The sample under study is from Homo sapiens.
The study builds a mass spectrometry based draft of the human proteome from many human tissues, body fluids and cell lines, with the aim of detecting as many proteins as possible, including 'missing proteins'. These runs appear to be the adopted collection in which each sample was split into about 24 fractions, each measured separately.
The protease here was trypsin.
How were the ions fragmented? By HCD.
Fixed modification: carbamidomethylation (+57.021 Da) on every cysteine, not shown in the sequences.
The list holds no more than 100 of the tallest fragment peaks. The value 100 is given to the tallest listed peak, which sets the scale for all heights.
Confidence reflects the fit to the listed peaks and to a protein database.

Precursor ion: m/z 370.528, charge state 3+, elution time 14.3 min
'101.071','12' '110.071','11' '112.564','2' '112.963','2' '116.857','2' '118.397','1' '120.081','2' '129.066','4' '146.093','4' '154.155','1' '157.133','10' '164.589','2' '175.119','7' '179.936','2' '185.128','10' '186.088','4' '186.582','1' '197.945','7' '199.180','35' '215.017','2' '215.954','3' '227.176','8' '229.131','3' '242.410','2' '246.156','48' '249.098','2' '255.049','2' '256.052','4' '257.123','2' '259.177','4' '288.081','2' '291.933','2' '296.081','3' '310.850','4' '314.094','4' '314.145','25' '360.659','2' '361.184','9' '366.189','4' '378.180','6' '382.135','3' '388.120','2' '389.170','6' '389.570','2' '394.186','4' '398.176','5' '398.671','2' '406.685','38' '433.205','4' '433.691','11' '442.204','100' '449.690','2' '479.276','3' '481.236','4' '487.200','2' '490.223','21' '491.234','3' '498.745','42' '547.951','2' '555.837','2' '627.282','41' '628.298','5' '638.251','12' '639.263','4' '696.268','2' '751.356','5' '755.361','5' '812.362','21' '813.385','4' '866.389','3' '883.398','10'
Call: ILAGQHEDAR
Est. probability: 0.99
Mods: none; Formula: C46H76N16O16; Calculated mass: 1108.5625 Da; Protein match: Protein Shroom3 (SHROOM3, Q8TF72); Position in protein: 1883-1892; Precursor neutral mass: 1108.562 Da
Peak annotations: 101.07 [Q immonium], 110.07 [H immonium], 129.07 [internal AG], 157.13 [internal LA-CO], 175.12 [y1], 185.13 [internal LA], 186.09 [internal GQ], 199.18 [a2], 227.18 [b2], 229.13 [y2-NH3], 246.16 [y2], 257.12 [internal AGQ], 314.15 [y5^2+], 361.18 [y3], 378.18 [y6^2+], 382.14 [internal HED], 398.18 [y7-NH3^2+], 406.69 [y7^2+], 433.69 [y8-NH3^2+], 442.20 [y8^2+], 490.22 [y4], 498.75 [y9^2+], 627.28 [y5], 812.36 [y7], 883.40 [y8]